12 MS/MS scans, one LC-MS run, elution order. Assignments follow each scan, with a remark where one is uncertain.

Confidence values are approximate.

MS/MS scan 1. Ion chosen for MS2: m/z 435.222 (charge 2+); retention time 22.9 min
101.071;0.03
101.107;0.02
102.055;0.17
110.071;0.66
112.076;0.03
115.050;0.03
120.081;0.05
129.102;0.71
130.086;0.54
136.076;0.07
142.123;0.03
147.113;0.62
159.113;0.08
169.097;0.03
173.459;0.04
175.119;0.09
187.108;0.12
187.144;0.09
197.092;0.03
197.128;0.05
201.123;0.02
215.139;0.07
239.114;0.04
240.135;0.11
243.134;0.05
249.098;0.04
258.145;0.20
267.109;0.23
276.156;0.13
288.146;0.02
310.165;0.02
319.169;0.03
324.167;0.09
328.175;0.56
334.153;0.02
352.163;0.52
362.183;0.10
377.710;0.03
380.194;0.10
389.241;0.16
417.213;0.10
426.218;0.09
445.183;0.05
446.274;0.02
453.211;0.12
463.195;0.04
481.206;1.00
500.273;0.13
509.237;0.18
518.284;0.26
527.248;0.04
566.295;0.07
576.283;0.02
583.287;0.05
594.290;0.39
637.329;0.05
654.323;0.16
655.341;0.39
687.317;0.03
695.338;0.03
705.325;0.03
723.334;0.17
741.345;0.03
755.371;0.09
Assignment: N[Deamidated]VHELEK
Probability: 0.99
Modified residues: deamidation on N1; Formula: C37H60N10O14; Calculated mass: 868.4290 Da
Matched peaks: 481.206 b4 | 129.102 y1-18 | 110.071 Imm-H | 147.113 y1 | 328.175 y5^2 | 130.086 y1-17 | 352.163 b3 | 594.290 b5 | 655.341 y5 | 518.284 y4 | 267.109 internal-HE | 258.145 y2-18 | 509.237 internal-HELE | 723.334 b6 | 102.055 Imm-E | 389.241 y3 | 276.156 y2 | 500.273 y4-18 | 187.108 a2 | 453.211 a4 | 362.183 internal-HEL-18 | 380.194 internal-HEL | 324.167 a3 | 426.218 parent-18^2 | 215.139 internal-EL-28 | 566.295 a5 | 243.134 internal-EL | 637.329 y5-18 | 463.195 b4-18 | 249.098 internal-HE-18 | 239.114 internal-HE-28 | 695.338 a6 | 377.710 y6^2 | 705.325 b6-18 | 197.092 b2-18 | 319.169 y5-18^2 | 101.107 Imm-K | 576.283 b5-18 | 334.153 b3-18

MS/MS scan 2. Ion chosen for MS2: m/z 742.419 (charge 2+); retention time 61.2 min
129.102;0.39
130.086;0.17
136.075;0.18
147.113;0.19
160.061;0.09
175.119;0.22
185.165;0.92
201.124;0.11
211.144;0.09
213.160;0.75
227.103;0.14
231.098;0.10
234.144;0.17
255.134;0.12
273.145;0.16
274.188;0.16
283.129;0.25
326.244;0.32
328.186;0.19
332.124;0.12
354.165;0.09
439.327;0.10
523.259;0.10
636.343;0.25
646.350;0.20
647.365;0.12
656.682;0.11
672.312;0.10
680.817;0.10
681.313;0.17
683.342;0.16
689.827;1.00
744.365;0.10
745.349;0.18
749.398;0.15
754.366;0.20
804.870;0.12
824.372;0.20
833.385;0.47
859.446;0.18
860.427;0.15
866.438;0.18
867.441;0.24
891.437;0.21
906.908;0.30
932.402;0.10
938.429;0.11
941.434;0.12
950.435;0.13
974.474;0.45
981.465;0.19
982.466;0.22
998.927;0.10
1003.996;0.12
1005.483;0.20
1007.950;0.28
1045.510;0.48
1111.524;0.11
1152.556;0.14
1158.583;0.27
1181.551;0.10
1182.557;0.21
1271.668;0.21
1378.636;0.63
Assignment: LVILAN[+0.9840]NC[+58.0055]PALRK
Probability: 0.60
Alternative assignments: LVILANN[+0.9840]C[+58.0055]PALRK - 0.25
These differ only in where the modification sits.
Matched peaks for the first candidate: 185.165 a2 | 213.160 b2 | 1045.510 y9 | 974.474 y8 | 129.102 y1-18 | 326.244 b3 | 636.343 y11^2 | 1271.668 y11 | 147.113 y1 | 859.446 y7 | 130.086 y1-17 | 523.259 y9^2 | 439.327 b4

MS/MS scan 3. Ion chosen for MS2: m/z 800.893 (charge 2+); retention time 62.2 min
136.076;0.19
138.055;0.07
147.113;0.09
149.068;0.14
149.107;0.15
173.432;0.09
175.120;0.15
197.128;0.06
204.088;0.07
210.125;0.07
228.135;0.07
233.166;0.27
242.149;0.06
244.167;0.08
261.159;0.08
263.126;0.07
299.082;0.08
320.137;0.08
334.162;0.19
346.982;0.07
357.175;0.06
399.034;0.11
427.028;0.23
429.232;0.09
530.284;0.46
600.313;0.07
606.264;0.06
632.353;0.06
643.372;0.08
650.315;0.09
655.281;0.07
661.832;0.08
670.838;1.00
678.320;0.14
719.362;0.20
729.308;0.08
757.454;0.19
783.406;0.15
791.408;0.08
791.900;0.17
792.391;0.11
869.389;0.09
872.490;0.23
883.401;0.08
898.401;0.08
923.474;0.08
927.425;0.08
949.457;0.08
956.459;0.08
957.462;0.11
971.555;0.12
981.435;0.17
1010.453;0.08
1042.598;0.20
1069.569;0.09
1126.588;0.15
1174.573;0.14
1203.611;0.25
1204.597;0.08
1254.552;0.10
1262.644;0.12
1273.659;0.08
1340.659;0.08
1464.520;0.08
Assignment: YPHC[+58.0055]AVN[+0.9840]GLLVAER
Probability: 0.90
Matched peaks: 670.838 y12^2 | 1203.611 y11 | 872.490 y8 | 719.362 y13^2 | 1042.598 y10 | 757.454 y7 | 136.076 Imm-Y | 791.900 parent-18^2 | 175.120 y1 | 971.555 y9 | 792.391 parent-17^2 | 729.308 b6 | 1340.659 y12 | 1204.597 y11 M+1 | 661.832 y12-18^2

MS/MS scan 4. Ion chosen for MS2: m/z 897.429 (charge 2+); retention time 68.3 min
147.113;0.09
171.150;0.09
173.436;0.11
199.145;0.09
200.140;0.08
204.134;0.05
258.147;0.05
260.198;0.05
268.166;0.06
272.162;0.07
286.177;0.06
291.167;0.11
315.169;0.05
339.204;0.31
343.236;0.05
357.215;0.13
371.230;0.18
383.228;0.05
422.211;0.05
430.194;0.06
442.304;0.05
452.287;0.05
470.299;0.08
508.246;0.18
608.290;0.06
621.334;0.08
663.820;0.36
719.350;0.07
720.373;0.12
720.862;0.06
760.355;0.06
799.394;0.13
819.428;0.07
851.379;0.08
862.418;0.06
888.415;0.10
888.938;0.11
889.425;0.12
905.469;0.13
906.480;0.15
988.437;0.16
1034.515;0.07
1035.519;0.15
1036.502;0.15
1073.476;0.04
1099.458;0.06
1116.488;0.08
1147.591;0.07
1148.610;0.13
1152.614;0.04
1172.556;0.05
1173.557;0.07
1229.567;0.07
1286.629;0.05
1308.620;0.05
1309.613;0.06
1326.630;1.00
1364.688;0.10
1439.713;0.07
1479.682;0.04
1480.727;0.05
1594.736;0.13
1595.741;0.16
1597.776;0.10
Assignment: AKDDSELEGQ[+0.9840]VISC[+58.0055]LK
Probability: 0.85
Matched peaks: 508.246 y4 | 1595.741 y14 M+1 | 906.480 y8 | 1035.519 y9 | 1594.736 y14 | 1148.610 y10 | 720.373 y6 | 889.425 y8-17 | 888.938 parent-17^2 | 1364.688 y12 | 888.415 b8 | 147.113 y1 | 200.140 b2 | 621.334 y5 | 1173.557 b11 | 430.194 b4 | 260.198 y2 | 1286.629 b12 | 315.169 b3 | 1479.682 y13

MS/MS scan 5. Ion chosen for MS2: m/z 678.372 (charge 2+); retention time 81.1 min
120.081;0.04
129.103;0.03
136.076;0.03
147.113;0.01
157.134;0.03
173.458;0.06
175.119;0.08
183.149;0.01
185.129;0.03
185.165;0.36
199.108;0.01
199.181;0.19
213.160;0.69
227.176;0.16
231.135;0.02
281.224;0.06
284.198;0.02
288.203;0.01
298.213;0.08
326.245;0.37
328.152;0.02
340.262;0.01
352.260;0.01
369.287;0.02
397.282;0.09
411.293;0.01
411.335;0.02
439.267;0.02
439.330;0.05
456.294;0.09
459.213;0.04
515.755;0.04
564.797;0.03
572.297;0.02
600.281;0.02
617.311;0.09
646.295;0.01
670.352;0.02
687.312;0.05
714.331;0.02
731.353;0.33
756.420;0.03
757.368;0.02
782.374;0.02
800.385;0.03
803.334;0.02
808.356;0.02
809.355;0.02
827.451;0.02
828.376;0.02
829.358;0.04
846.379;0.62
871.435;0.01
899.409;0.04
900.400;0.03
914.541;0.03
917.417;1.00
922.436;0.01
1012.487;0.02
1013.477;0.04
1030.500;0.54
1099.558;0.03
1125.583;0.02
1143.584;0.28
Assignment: LVILAN[+0.9840]NC[+58.0055]PALR
Probability: 0.90
Matched peaks: 917.417 y8 | 213.160 b2 | 846.379 y7 | 1030.500 y9 | 326.245 b3 | 185.165 a2 | 731.353 y6 | 1143.584 y10 | 199.181 internal-IL-28 | 227.176 internal-IL | 456.294 y4 | 617.311 y5 | 397.282 internal-VILA | 298.213 internal-ILA | 175.119 y1 | 439.330 b4 | 829.358 y7-17 | 459.213 y8^2 | 515.755 y9^2 | 1013.477 y9-17 | 185.129 internal-LA | 157.134 internal-LA-28 | 411.335 a4 | 439.267 y4-17 | 572.297 y10^2 | 714.331 y6-17 | 600.281 y5-17 | 288.203 y2

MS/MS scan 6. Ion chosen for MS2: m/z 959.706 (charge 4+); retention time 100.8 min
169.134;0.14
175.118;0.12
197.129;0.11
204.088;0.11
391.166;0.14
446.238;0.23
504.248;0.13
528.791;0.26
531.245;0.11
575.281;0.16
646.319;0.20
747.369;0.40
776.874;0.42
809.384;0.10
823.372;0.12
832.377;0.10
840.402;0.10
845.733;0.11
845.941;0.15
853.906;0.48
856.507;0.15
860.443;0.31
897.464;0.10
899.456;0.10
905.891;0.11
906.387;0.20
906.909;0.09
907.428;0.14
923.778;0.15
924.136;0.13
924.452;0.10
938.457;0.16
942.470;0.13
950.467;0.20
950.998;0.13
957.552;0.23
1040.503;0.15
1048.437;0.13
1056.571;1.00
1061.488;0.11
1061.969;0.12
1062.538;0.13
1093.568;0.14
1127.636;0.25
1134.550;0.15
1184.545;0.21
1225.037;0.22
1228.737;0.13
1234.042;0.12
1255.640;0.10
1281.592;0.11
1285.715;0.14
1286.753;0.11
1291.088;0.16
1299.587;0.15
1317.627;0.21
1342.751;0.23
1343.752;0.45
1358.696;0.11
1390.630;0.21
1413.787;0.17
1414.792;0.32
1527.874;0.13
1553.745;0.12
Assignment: YMHVWSEDSKPVELM[Oxidation]WSDETLQAPVLTAEPSSR at M+1
Probability: 0.85
Modified residues: oxidation on M15; Formula: C169H256N42O56S2; Calculated mass: 3833.7917 Da
Matched peaks: 1056.571 y10 | 747.369 y7 | 860.443 y8 | 528.791 y10^2 | 1127.636 y11 | 446.238 y4 | 1225.037 b20-18^2 | 646.319 y6 | 575.281 y5 | 1048.437 b8 | 942.470 y9-17 | 1234.042 b20^2 | 175.118 y1 | 1281.592 b21-18^2 | 1061.488 b17^2 | 531.245 b4 | 1255.640 y12

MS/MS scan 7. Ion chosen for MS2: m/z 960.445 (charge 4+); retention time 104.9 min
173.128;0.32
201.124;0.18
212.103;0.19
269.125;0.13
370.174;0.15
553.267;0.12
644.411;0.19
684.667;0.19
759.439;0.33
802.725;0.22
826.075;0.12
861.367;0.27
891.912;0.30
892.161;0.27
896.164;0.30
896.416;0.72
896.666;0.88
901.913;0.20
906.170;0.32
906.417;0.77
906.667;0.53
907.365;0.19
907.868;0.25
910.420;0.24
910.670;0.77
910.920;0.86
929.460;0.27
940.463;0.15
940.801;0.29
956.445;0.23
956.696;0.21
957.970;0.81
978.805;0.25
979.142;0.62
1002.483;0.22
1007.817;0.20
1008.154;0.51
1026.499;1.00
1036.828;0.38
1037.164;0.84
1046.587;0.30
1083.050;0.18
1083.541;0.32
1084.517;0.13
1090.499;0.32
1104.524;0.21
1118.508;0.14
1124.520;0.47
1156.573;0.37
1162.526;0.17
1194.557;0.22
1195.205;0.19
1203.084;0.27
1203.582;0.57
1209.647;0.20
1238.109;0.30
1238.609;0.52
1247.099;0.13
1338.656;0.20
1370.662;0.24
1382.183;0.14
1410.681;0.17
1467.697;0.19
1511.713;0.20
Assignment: SLGPNTC[+58.0055]SSN[+0.9840]GSSLYFIHGPNLYC[+58.0055]YSSIDKLNAAK
Probability: 0.65
Alternative assignments: SLGPN[+0.9840]TC[+58.0055]SSNGSSLYFIHGPNLYC[+58.0055]YSSIDKLNAAK - 0.10
These differ only in where the modification sits.
Matched peaks for the first candidate: 1026.499 y18^2 | 896.666 y32^4 M+2 | 910.920 y33^4 M+2 | 1037.164 y28^3 M+1 | 957.970 y17^2 | 910.670 y33^4 M+1 | 896.416 y32^4 M+1 | 979.142 y26^3 M+1 | 1238.609 y21^2 M+1 | 1008.154 y27^3 M+1 | 1036.828 y28^3 | 1156.573 y20^2 | 759.439 y7 | 1090.499 y29^3 | 173.128 a2 | 1083.541 y19^2 M+1 | 1238.109 y21^2 | 896.164 y32^4 | 1046.587 y10 | 940.801 y25^3 M+1 | 929.460 y16^2 | 978.805 y26^3 | 910.420 y33^4 | 1370.662 y12 | 1194.557 y32^3 | 1007.817 y27^3 | 1209.647 y11 | 684.667 y18^3 | 644.411 y6 | 1467.697 y26^2 | 1083.050 y19^2 | 201.124 b2 | 370.174 internal-GPNT | 940.463 y25^3 | 269.125 internal-GPN | 553.267 b6-17

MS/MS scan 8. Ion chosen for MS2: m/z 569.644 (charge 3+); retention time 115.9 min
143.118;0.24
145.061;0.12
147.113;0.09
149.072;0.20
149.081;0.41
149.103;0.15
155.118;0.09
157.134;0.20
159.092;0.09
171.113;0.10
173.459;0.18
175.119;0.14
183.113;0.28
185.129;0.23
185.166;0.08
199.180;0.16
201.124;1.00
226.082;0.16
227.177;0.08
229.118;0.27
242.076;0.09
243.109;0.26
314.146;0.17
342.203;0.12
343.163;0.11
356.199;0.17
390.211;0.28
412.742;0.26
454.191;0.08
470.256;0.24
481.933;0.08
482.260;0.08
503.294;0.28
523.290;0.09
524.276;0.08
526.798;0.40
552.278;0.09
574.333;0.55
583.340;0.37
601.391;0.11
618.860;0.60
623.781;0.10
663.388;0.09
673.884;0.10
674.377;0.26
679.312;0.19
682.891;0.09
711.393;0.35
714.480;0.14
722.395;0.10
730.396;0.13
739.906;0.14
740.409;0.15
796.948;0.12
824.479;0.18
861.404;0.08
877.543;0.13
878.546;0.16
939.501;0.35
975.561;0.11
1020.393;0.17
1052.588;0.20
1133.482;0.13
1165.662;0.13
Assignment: N[Deamidated]LNQALLDLHALGSAR
Probability: 0.80
Alternative assignments: NLN[Deamidated]QALLDLHALGSAR - 0.15
These differ only in where the modification sits.
Matched peaks for the first candidate: 201.124 a2 | 618.860 y12^2 | 574.333 y6 | 526.798 y10^2 | 583.340 y11^2 | 711.393 y7 | 939.501 y9 | 503.294 y5 | 390.211 y4 | 229.118 b2 | 243.109 internal-NQ | 674.377 y13-17^2 | 412.742 y8^2 | 143.118 internal-LG-28 | 470.256 y9^2 | 185.129 internal-AL | 157.134 internal-AL-28 | 1052.588 y10 | 824.479 y8 | 314.146 internal-NQA | 356.199 y7^2 | 199.180 internal-LL-28 | 740.409 y14^2 M+1 | 175.119 y1 | 739.906 y14^2 | 342.203 internal-LLD | 145.061 internal-GS | 343.163 b3 | 171.113 internal-LG | 673.884 y13-18^2 | 682.891 y13^2 | 454.191 b4-17 | 227.177 internal-LL

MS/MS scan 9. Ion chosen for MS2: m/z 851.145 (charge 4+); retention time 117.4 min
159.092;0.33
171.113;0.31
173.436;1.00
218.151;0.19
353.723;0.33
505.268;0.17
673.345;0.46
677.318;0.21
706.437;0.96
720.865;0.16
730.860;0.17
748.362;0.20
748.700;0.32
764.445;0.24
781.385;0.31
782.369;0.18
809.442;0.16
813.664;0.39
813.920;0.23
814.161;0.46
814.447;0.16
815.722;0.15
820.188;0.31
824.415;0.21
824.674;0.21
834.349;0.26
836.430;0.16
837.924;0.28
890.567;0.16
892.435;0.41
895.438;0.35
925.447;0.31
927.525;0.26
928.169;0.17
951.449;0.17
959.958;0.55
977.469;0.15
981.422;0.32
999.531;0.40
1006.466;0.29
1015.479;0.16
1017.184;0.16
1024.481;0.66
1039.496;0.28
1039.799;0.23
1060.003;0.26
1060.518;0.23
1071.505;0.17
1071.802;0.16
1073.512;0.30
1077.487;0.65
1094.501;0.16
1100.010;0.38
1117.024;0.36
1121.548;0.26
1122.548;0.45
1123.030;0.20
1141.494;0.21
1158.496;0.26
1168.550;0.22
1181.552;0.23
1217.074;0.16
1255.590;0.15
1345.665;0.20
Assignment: KASAFNSWFENAEEDLTDPVRC[+58.0055]NSLEEIK at M+1
Probability: 0.35
Matched peaks: 1024.481 y17^2 | 959.958 y16^2 | 673.345 y11^2 | 892.435 b8 | 1117.024 y19^2 | 895.438 y15^2 | 159.092 Imm-W | 781.385 y13^2 | 837.924 y14^2 | 1039.496 b9 | 1060.003 y18^2 | 1060.518 y18^2 M+1 | 1181.552 y20^2 | 1168.550 b10 | 677.318 b12^2 | 951.449 y16-17^2 | 730.860 y12^2 | 1015.479 y17-18^2

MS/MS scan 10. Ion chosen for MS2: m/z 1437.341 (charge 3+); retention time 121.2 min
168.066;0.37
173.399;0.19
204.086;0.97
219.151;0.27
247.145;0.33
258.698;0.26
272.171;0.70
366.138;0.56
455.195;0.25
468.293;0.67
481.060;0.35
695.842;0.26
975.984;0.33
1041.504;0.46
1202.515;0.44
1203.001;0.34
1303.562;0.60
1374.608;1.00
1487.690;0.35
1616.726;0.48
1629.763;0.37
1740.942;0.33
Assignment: VFATPEDTEVSPNKGTLSVMDQFAQEIATC[+58.0055]SSNNGNPVPR at M+1
Probability: 0.60
Matched peaks: 1374.608 y13 | 272.171 y2 | 468.293 y4 | 1303.562 y12 | 1616.726 y15 | 1041.504 y10 | 1202.515 y11 | 1487.690 y14 | 247.145 b2 | 219.151 a2

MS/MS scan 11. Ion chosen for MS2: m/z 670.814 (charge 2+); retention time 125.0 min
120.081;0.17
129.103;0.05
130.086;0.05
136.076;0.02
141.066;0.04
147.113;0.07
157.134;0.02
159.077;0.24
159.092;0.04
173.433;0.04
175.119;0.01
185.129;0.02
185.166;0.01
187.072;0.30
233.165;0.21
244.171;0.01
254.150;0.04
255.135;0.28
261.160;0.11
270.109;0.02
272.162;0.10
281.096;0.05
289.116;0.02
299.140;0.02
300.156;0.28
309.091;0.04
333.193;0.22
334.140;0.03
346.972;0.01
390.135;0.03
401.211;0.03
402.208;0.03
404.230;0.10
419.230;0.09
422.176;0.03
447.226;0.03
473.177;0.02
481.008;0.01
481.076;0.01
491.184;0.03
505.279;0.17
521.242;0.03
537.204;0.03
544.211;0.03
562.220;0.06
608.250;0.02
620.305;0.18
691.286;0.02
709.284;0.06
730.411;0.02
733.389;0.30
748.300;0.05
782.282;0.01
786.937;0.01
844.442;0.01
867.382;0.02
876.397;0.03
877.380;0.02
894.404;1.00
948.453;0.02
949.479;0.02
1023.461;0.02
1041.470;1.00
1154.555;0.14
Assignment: N[+0.9840]ALFC[+58.0055]LDTAWK
Probability: 0.90
Matched peaks: 894.404 y7 | 1041.470 y8 | 187.072 b2 | 733.389 y6 | 300.156 b3 | 159.077 a2 | 333.193 y2 | 233.165 internal-LF-28 | 620.305 y5 | 120.081 Imm-F | 505.279 y4 | 1154.555 y9 | 261.160 internal-LF | 272.162 a3 | 404.230 y3 | 419.230 a4 | 147.113 y1 | 130.086 y1-17 | 129.103 y1-18 | 281.096 internal-FC[+58.0055]-28 | 309.091 internal-FC[+58.0055] | 159.092 Imm-W | 447.226 b4 | 876.397 y7-18 | 521.242 y8^2 | 537.204 internal-FC[+58.0055]LD | 422.176 internal-LFC[+58.0055] | 390.135 internal-C[+58.0055]LD | 491.184 internal-C[+58.0055]LDT | 1023.461 y8-18 | 185.129 internal-AL | 157.134 internal-AL-28 | 877.380 y7-17

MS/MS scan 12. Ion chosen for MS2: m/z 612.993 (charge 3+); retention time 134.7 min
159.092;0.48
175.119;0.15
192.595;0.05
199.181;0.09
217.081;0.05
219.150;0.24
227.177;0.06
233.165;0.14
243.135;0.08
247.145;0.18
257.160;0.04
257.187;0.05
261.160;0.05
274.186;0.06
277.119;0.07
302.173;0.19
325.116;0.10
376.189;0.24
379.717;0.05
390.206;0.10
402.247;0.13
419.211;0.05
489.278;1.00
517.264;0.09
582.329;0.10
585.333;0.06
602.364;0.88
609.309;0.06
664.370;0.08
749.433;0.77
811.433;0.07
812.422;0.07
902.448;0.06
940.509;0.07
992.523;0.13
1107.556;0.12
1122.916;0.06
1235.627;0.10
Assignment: VFELIQN[Deamidated]GWFLSQVR
Probability: 0.40
Matched peaks: 489.278 b4 | 602.364 b5 | 749.433 y6 | 159.092 Imm-W | 376.189 b3 | 219.150 a2 | 247.145 b2 | 175.119 y1 | 233.165 internal-FL-28 | 992.523 y8 | 402.247 y3 | 1107.556 y9 | 390.206 internal-FEL | 1235.627 b10 | 199.181 internal-LI-28 | 243.135 internal-EL | 277.119 internal-FE | 902.448 b8 | 274.186 y2 | 585.333 y5-17 | 227.177 internal-LI | 609.309 y10-18^2 | 261.160 internal-FL | 257.160 y2-17

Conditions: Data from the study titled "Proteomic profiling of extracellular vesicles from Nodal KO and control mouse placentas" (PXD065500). The origin of the sample is Mus musculus. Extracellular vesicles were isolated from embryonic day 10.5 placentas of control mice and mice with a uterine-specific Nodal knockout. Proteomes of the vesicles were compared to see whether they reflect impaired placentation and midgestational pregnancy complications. Recorded for this sample: material: placental extracellular vesicles; time: embryonic day 10.5; extract: size exclusion chromatography EVs, gel band. Enzyme used for proteolysis: trypsin. What were the spectra measured on? Orbitrap Fusion.